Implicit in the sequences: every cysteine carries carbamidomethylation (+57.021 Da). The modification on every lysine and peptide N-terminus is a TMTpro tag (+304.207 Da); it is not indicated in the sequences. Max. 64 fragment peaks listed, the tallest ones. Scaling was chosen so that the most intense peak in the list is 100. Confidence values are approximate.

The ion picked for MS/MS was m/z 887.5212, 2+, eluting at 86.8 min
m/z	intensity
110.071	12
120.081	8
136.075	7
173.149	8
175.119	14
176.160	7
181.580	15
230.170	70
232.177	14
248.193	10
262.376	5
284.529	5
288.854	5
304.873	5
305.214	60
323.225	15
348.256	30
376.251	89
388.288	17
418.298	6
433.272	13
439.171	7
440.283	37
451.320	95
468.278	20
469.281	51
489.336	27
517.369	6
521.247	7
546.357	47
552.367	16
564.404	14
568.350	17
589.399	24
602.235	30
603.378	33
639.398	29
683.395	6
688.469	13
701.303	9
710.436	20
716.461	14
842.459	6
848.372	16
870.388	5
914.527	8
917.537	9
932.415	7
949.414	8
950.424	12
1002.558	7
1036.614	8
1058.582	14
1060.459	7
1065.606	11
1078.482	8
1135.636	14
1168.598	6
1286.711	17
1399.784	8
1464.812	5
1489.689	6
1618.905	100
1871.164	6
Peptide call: ALGGLGSGFASTK
Confidence: 99%
Next best: none close
Calculated mass: 1773.0282 Da; Precursor mass error: -0.2 ppm; Intensity explained: 43%; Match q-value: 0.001; Protein: Multifunctional protein CAD (Cad, B2RQC6); Measured neutral mass: 1773.028 Da; Residues the ladder does not order: G6-S7
Identified fragments: Imm-F (120.081); cleaved tag (305.214); a(1) (348.256); b(1) (376.251); y(1) (451.320); b(2) (489.336); b(3) (546.357); y(2) (552.367); b(4) (603.378); y(3) (639.398); a(5) (688.469); y(4) (710.436); b(5) (716.461); y(6) (914.527); b(8) (917.537); y(8) (1058.582); b(10) (1135.636)

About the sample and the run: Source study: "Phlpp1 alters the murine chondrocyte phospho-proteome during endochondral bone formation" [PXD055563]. organism=Mus musculus. Sample conditions: material: chondrocytes; extract: total protein (unenriched); fraction: 07. The proteins underwent trypsin digestion. Acquired on Orbitrap Fusion Lumos.